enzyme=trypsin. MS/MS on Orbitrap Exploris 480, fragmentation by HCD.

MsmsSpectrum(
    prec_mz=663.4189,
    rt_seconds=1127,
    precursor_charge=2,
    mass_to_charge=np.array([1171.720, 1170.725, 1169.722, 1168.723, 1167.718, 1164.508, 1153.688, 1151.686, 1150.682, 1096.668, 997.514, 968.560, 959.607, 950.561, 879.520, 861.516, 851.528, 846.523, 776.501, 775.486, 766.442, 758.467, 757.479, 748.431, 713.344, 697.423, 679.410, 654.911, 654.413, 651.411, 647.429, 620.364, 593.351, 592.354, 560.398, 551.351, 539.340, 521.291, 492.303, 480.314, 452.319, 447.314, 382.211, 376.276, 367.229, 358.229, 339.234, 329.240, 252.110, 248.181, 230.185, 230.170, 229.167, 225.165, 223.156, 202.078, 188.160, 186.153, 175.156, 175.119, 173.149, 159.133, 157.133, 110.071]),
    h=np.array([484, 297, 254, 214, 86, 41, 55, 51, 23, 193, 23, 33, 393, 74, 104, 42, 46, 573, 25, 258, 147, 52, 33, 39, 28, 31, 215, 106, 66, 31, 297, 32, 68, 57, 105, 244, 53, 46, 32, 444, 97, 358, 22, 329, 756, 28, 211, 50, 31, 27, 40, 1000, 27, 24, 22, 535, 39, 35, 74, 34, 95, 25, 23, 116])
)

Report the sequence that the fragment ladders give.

From precursor m/z 663.4189 and charge 2+, the neutral mass comes to 1324.823 Da.

Here is the y series, read from the C-terminus and starting from water plus a proton (19.018):
y1 376.276: +357.258 = K(+229.16)
y2 447.314: +71.038 = A
y3 560.398: +113.084 = L/I
y4 647.429: +87.031 = S
y5 775.486: +128.057 = Q
y6 846.523: +71.037 = A
y7 959.607: +113.084 = L/I
MH+ minus the last y ion: 366.22 = H with the terminal +229.16

With a proton (1.007) as the starting point, the b ladder from the N-terminus reads:
b1 367.229: +366.222 = H with the terminal +229.16
b2 480.314: +113.085 = L/I
b3 551.351: +71.037 = A
b4 679.410: +128.059 = Q
b5 766.442: +87.032 = S
b6 879.520: +113.078 = L/I
b7 950.561: +71.041 = A
Step from the final b ion to the whole peptide (MH+ - H2O): 357.26 = K(+229.16)

The matching peptide is [TMT6plex]-HIAQSIAK[TMT6plex]; 1324.823 Da is its calculated mass. The masses do not tell L from I, so that choice is not read from the ladders.

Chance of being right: 0.99
Assigned peaks: [(110.071, "Imm-H"), (230.170, "whole tag"), (339.234, "a1"), (367.229, "b1"), (376.276, "y1"), (447.314, "y2"), (452.319, "a2"), (480.314, "b2"), (551.351, "b3"), (560.398, "y3"), (647.429, "y4"), (651.411, "a4"), (654.413, "p-H2O^2+"), (654.911, "p-NH3^2+"), (679.410, "b4"), (748.431, "b5-H2O"), (757.479, "y5-H2O"), (758.467, "y5-NH3"), (766.442, "b5"), (775.486, "y5"), (846.523, "y6"), (851.528, "a6"), (861.516, "b6-H2O"), (879.520, "b6"), (950.561, "b7"), (959.607, "y7")]